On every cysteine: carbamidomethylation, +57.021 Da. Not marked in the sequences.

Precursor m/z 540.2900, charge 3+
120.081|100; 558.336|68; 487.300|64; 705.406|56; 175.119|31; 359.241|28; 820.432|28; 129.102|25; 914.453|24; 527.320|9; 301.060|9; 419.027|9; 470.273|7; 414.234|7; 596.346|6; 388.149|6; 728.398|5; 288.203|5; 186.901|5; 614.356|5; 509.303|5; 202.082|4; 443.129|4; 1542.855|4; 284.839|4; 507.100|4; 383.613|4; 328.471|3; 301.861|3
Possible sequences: {"KSPTISNADFAQALR": "very strong"}
Mods: none | Formula: C70H115N21O23 | Error: +0.4 ppm | Share of listed intensity explained: 85% | Bond coverage: 11 of 14 | Protein match: AAA family ATPase, CDC48 subfamily (cdc48-1, A0A060HGR4) | Residues whose order the peaks leave open: K1-T4
Marked peaks: imm F at 120.081, y1 at 175.119, internal SN at 202.082, y2 at 288.203, y3 at 359.241, internal SNAD at 388.149, b4 at 414.234, y4-NH3 at 470.273, y4 at 487.300, b5 at 527.320, y5 at 558.336, b6-H2O at 596.346, b6 at 614.356, y6 at 705.406, b7 at 728.398, y7 at 820.432, b9 at 914.453

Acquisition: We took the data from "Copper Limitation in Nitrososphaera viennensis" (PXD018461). Taxon: Nitrososphaera viennensis EN76. Experimental condition: strain: EN76; material: cells; treatment: copper limitation (TETA chelator); time: 13 days; extract: TRIzol protein extract. For digestion, trypsin was used. Acquired on Q Exactive Plus. The software merged each recognised isotope cluster into one peak at charge 1.